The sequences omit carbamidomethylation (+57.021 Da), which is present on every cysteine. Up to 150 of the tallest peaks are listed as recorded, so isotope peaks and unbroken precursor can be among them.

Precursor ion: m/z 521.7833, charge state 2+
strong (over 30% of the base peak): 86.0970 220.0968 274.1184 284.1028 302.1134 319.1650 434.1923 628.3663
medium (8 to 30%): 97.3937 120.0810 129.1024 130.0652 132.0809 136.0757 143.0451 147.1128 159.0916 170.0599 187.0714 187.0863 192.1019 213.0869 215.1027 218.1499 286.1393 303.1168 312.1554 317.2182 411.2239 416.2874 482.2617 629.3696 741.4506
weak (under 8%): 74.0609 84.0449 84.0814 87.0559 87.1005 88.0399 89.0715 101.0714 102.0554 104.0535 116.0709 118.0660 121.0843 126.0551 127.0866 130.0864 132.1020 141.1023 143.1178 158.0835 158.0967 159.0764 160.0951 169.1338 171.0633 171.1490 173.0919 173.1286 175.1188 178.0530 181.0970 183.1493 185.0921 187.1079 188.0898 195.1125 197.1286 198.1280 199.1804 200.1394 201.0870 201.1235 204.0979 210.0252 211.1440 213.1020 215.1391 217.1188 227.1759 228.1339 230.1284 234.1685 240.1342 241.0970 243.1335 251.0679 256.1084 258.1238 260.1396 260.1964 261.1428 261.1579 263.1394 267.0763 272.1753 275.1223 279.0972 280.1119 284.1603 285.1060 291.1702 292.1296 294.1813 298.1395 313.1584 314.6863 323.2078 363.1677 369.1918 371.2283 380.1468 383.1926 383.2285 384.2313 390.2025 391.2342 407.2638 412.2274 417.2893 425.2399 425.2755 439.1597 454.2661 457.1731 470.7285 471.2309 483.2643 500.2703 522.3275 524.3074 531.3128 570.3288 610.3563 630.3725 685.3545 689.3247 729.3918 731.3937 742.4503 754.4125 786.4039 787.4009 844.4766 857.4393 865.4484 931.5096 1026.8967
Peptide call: DWIPDVVAK, very strong
Cleavages seen: 7 of 8; From protein: methylmalonate-semialdehyde dehydrogenase (CoA acylating) (PLOB_00003751, A0ABN8Q993)
Assignments: 147.1128 [y1]; 218.1499 [y2]; 317.2182 [y3]; 416.2874 [y4]; 531.3128 [y5]; 628.3663 [y6]; 314.6863 [y6++]; 741.4506 [y7]; 371.2283 [y7++]; 302.1134 [b2]; 129.1024 [y1-H2O]; 130.0864 [y1-NH3]; 200.1394 [y2-H2O]; 201.1235 [y2-NH3]; 610.3563 [y6-H2O]; 284.1028 [b2-H2O]; 88.0399 [a1]; 274.1184 [a2]; 183.1493 [internal IP-CO]; 185.0921 [internal PD-CO]; 187.1079 [internal DV-CO]; 211.1440 [internal IP]; 213.0869 [internal PD]; 215.1027 [internal DV]; 312.1554 [internal PDV]; 411.2239 [internal PDVV]; 425.2399 [internal IPDV]; 482.2617 [internal PDVVA]; 84.0814 [imm. K-NH3]; 86.0970 [imm. L/I]; 159.0916 [imm. W]; 87.1005 [imm. L/I isotope]; 160.0951 [imm. W isotope]; 275.1223 [a2 isotope]; 285.1060 [b2-H2O isotope]; 303.1168 [b2 isotope]; 313.1584 [internal PDV isotope]; 412.2274 [internal PDVV isotope]; 417.2893 [y4 isotope]; 483.2643 [internal PDVVA isotope]; 629.3696 [y6 isotope]; 630.3725 [y6 2nd isotope]; 742.4503 [y7 isotope]

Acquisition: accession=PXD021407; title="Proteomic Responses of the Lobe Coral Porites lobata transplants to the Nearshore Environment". Biological source: Porites lobata. Recorded for this sample: material: coral fragment; extract: host S9 post-mitochondrial protein fraction, tryptic digest. Enzyme used for proteolysis: trypsin. Precursors were fragmented using HCD; instrument: Q Exactive.